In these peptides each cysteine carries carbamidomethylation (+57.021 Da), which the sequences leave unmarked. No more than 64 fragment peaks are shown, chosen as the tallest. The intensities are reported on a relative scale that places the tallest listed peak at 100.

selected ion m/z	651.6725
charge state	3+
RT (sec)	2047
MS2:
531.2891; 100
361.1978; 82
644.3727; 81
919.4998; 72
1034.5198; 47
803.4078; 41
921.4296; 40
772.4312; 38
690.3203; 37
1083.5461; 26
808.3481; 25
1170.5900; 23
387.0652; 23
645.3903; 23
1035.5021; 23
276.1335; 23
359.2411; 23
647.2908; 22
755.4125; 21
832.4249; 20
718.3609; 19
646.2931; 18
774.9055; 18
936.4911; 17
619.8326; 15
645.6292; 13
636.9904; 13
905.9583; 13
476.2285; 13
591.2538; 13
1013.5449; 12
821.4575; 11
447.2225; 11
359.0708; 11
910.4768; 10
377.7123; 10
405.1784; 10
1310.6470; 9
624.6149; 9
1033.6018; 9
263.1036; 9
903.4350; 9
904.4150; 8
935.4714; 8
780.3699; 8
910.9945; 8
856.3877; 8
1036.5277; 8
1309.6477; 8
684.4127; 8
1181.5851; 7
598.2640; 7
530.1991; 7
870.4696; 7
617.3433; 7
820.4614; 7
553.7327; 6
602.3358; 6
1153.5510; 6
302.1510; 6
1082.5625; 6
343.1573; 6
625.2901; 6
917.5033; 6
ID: AKESYNDLIFQLGDLAR
Match probability: 0.90
PTMs: none | Cleavages seen: 7 of 16 | Protein: Uncharacterized protein (MXAN_3368, Q1D708) | Position in protein: 2-18 | Species: Myxococcus xanthus | Stretches of unproven order: A1-D7, G13-D14, L15-R17
Annotated peaks: 531.29 (y5), 644.37 (y6), 919.50 (y8), 1034.52 (b9), 921.43 (b8), 772.43 (y7), 808.35 (b7), 276.13 (internal FQ), 359.24 (y3), 755.41 (y7-NH3), 377.71 (y7-H2O²⁺), 1310.65 (b11+i), 1309.65 (b11), 1181.59 (b10)

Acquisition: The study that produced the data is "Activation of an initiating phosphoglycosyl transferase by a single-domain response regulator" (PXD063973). Material from Myxococcus xanthus DK 1622 was analysed. Sample conditions: strain: DK1622 background; material: cells. Proteolysis was carried out with trypsin. The spectra come from Orbitrap Exploris 480, and fragmentation was by HCD.